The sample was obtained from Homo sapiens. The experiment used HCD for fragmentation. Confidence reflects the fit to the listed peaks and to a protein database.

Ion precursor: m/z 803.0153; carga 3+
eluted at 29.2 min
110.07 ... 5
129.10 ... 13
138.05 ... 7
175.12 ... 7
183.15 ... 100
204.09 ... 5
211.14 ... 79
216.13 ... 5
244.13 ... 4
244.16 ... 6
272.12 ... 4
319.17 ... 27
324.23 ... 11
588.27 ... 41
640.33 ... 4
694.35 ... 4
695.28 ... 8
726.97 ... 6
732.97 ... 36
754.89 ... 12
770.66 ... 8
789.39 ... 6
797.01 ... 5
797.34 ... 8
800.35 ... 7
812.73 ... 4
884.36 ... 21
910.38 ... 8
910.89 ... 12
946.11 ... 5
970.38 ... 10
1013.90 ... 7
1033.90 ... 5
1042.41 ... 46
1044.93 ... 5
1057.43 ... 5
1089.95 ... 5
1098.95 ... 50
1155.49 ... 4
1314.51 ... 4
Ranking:
1. PIIGSGDHC[Carbamidomethyl]RPC[Carbamidomethyl]PC[Carbamidomethyl]PDGPDSGR - 99%
Chemical formula: C96H151N33O34S3
Monoisotopic mass: 2406.0263 Da
Mass error: -0.9 ppm
Matched intensity: 87%
Bonds covered: 12 of 21
Organism: Homo sapiens
Peak identities:
* 183.15 = a2
* 211.14 = b2
* 1098.95 = y20++
* 1042.41 = y19++
* 588.27 = y6
* 732.97 = y20+++
* 319.17 = y3
* 884.36 = y15++
* 910.89 = b16++ 13C
* 324.23 = b3
* 970.38 = y17++
* 910.38 = b16++
* 695.28 = y19+++
* 797.34 = prec-NH3+++
* 770.66 = y21+++
* 1013.90 = y18++
* 175.12 = y1
* 800.35 = y8
* 1044.93 = b19++
* 797.01 = prec-H2O+++
* 1057.43 = y10
* 1089.95 = y20-H2O++
* 1033.90 = y19-NH3++
* 110.07 = Imm-H
* 1155.49 = y21++
* 640.33 = b7
* 1314.51 = y12